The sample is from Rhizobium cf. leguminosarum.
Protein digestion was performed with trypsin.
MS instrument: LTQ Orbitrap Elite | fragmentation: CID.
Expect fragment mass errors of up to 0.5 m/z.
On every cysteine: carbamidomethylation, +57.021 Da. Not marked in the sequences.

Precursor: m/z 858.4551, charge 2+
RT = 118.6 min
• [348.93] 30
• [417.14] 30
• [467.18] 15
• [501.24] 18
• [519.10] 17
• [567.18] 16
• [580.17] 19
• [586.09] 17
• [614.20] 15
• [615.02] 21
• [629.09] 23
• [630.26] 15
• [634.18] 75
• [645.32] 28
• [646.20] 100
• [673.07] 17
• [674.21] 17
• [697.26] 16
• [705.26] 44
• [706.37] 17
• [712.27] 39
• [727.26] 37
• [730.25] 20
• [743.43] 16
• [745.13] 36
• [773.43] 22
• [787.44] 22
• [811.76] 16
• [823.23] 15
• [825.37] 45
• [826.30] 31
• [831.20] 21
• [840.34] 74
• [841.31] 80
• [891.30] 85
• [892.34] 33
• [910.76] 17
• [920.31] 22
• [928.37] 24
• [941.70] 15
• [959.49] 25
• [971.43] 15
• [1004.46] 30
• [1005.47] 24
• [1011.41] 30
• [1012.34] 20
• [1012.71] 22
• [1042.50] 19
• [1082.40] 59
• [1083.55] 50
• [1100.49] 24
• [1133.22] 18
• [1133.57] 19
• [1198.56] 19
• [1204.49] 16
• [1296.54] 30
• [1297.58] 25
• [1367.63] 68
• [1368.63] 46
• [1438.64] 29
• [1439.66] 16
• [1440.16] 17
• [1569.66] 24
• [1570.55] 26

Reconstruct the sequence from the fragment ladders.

Taking the precursor at m/z 858.4551 with its charge of 2+, we get a neutral mass of 1714.896 Da.

y ions read from the C-terminal end; the starting point is water plus a proton (19.018):
y? 348.93: +329.91 = residues not identified by this step
y? 519.10: +170.17 = a gap that may be A + V, or G + L/I (this step gives no order)
y? 634.18: +115.08 = D
y? 705.26: +71.08 = A
y? 891.30: +186.04 = W
y? 1004.46: +113.16 = L/I
y? 1133.57: +129.11 = E
y? 1204.49: +70.92 = A
Delta mass, final y ion to intact peptide (MH+): 511.41 = residues not identified by this step

Beginning at a proton (1.007), read the b ions from the N-terminus:
b? 712.27: +711.26 = residues not identified by this step
b? 825.37: +113.10 = L/I
b? 1011.41: +186.04 = W
b? 1082.40: +70.99 = A
b? 1296.54: +214.14 = a gap that may be D + V, or L/I + T (this step gives no order)
b? 1367.63: +71.09 = A
b? 1438.64: +71.01 = A
b? 1569.66: +131.02 = M
The gap from the last b ion to the whole peptide (MH+, less water) is 128.23, which corresponds to K/Q

Given the precursor mass, the b ion at 1296.54 and the y ion at 519.10 break bonds that are 98.73 apart: V

These singly charged ions give only part of the sequence: <511.41>AELWADVAAM(K/Q). I and L are not distinguished.

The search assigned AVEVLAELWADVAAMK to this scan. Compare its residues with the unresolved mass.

Gap 511.41 -> AVEVL (511.301)
Total: 1714.896 Da calculated, 1714.896 Da from the precursor.

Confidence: 0.99
Fragment matches: 891.30 -> y8 | 634.18 -> y6 | 1367.63 -> b13 | 1082.40 -> b10 | 1083.55 -> b10 M+1 | 1368.63 -> b13 M+1 | 825.37 -> b8 | 705.26 -> y7 | 712.27 -> b7 | 892.34 -> y8 M+1 | 826.30 -> b8 M+1 | 1296.54 -> b12 | 348.93 -> y3 | 1004.46 -> y9 | 1011.41 -> b9 | 1438.64 -> b14 | 1570.55 -> b15 M+1 | 1297.58 -> b12 M+1 | 1569.66 -> b15 | 1005.47 -> y9 M+1 | 773.43 -> y14²⁺ | 1012.34 -> b9 M+1 | 1133.57 -> y10 | 501.24 -> y5-H2O | 519.10 -> y5 | 706.37 -> y7 M+1 | 1204.49 -> y11 | 567.18 -> y10²⁺ | 1439.66 -> b14 M+1